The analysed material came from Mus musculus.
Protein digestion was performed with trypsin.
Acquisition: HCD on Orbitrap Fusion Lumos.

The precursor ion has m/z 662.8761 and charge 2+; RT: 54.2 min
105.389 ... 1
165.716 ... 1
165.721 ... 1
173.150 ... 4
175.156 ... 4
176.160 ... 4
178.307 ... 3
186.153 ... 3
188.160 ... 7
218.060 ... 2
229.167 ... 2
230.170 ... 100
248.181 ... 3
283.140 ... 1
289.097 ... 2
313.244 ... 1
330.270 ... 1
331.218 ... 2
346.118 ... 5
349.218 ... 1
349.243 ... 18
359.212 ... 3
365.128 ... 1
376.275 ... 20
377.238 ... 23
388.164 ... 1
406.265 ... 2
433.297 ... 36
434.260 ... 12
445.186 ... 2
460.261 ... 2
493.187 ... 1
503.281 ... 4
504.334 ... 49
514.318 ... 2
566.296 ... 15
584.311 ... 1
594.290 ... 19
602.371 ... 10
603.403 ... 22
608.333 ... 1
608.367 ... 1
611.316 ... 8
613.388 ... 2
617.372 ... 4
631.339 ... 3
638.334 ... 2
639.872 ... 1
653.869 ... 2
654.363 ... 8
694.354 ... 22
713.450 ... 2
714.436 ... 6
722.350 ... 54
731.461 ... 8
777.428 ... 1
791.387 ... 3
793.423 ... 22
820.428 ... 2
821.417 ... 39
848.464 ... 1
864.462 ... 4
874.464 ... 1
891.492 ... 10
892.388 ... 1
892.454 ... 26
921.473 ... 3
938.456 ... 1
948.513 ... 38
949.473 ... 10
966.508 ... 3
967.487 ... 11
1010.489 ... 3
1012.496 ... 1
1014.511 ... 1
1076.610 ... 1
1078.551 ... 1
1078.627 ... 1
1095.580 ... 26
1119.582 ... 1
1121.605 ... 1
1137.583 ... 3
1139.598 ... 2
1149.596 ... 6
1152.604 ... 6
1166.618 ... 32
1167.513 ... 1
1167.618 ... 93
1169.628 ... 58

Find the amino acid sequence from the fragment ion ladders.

The precursor ion at m/z 662.8761 carries charge 2+, so its neutral mass is 1323.738 Da.

y series, read from the C-terminus, starting from water plus a proton (19.018):
y1 376.275: +357.257 = K(+229.16)
y2 433.297: +57.022 = G
y3 504.334: +71.037 = A
y4 603.403: +99.069 = V
y5 731.461: +128.058 = Q
y6 891.492: +160.031 = C(+57.02)
y7 948.513: +57.021 = G
The gap from the last y ion to the whole peptide (MH+) is 376.23, which corresponds to F with the terminal +229.16

b ladder (N-terminus first), start = proton (1.007):
b1 377.238: +376.231 = F with the terminal +229.16
b2 434.260: +57.022 = G
b3 594.290: +160.030 = C(+57.02)
b4 722.350: +128.060 = Q
b5 821.417: +99.067 = V
b6 892.454: +71.037 = A
b7 949.473: +57.019 = G
The whole peptide (MH+ - H2O) lies 357.26 above the last b ion, matching K(+229.16)

The assignment is (+229.16)-FGC(+57.02)QVAGK(+229.16), and calculation gives its mass as 1323.737 Da.

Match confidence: 0.99
Peak labels: 376.275 [y1], 433.297 [y2], 504.334 [y3], 603.403 [y4], 731.461 [y5], 891.492 [y6], 948.513 [y7], 377.238 [b1], 434.260 [b2], 594.290 [b3], 722.350 [b4], 821.417 [b5], 892.454 [b6], 949.473 [b7], 714.436 [y5-NH3], 874.464 [y6-NH3], 349.243 [a1], 406.265 [a2], 566.296 [a3], 694.354 [a4], 793.423 [a5], 864.462 [a6], 653.869 [prec-H2O++], 654.363 [prec-NH3++], 218.060 [GC(+57.02) internal], 289.097 [C(+57.02)Q internal], 346.118 [GC(+57.02)Q internal], 388.164 [C(+57.02)QV internal], 445.186 [GC(+57.02)QV internal], 230.170 [whole tag]